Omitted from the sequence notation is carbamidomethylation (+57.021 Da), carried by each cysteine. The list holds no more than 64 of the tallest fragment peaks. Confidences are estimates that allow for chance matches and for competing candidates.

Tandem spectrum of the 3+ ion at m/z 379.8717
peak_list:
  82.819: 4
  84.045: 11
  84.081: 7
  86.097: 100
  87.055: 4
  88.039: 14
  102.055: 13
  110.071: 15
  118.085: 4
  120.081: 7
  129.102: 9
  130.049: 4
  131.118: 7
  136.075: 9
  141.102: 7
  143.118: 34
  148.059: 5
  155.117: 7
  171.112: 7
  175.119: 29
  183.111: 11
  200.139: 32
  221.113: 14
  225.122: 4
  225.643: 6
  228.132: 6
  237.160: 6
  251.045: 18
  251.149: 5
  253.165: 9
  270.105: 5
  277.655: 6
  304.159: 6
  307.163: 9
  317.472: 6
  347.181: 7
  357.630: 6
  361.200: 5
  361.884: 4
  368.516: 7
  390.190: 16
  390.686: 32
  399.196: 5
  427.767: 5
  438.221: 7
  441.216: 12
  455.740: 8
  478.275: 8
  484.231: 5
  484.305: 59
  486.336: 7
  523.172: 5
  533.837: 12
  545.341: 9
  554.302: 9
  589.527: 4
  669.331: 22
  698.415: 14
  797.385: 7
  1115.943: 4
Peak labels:
- 175.119: y1
- 304.159: y2
- 441.216: y3
- 221.113: y3^2
- 554.302: y4
- 277.655: y4^2
- 669.331: y5
- 797.385: y6
- 399.196: y6^2
- 455.740: y7^2
- 228.132: b2
- 390.190: y6-H2O^2
- 390.686: y6-NH3^2
- 87.055: a1
- 200.139: a2
- 251.149: internal LH
- 84.045: immonium E-H2O
- 86.097: immonium L/I
- 88.039: immonium D
- 102.055: immonium E
- 110.071: immonium H
Peptide candidates:
#1 NILQDLHER	firm, 99%
Modified residues: none
Formula: C48H80N16O16
Theoretical neutral mass: 1136.5938 Da
Precursor error: -0.5 ppm
Bonds covered: 7 of 8
Taxon: Bacillus atrophaeus
Precursor neutral mass: 1136.593 Da
Order not fixed by the main ion series: N1-I2

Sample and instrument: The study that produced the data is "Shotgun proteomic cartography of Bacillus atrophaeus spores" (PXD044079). This one is from Bacillus atrophaeus ATCC 9372. Recorded for this sample: strain: ATCC 9372; material: spores; extract: SDS-PAGE single band, trypsin digest. Digestion protease: trypsin. The measurements were made on Q Exactive HF.